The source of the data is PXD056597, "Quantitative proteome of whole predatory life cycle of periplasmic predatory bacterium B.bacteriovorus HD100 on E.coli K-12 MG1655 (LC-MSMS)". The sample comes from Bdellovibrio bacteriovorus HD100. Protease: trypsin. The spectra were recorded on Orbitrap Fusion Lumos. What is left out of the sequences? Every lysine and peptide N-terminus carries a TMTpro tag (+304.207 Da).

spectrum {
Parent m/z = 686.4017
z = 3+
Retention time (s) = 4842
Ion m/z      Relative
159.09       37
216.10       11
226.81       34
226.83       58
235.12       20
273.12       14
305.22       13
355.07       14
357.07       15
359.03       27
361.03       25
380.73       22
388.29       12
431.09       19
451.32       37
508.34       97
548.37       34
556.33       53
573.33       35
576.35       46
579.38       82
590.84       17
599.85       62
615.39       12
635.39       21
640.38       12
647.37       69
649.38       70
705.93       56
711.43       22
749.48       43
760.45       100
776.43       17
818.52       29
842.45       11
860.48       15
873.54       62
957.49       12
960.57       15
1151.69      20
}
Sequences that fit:
  VDQLISQGYGLAGK 99%
Mods: only the fixed ones
Chemical formula: C80[13C]14H155N19[15N]4O27
Theoretical neutral mass: 2056.1814 Da
Precursor mass error: +0.9 ppm
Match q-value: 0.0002
Protein: ABC-type organic solvent resistance transport system substrate-bindin protein (Bd3803, Q6MGW6)
Species: Bdellovibrio bacteriovorus
Measured neutral mass: 2056.183 Da
What each peak is: 451.32 is y1, 508.34 is y2, 579.38 is y3, 749.48 is y5, 647.37 is b3, 760.45 is b4, 873.54 is b5, 960.57 is b6, 216.10 is int(SQ), 273.12 is int(SQG), 305.22 is tag ion